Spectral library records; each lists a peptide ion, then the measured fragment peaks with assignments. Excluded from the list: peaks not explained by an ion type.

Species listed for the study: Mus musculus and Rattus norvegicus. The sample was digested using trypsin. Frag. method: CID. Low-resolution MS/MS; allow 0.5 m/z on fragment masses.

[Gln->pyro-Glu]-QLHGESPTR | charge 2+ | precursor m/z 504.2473
175.09 99 y1+
334.17 134 a3+
344.25 70 b3-H2O+
362.20 383 b3+
373.22 134 y3+
392.23 527 y7++
419.21 141 b4+
460.33 611 y4+
520.32 134 a5+
548.27 224 b5+
589.36 189 y5+
617.29 90 b6-H2O+
628.37 69 y6-H2O+
635.31 111 b6+
646.36 999 y6+
766.43 60 y7-NH3+
Chance of being right: 99%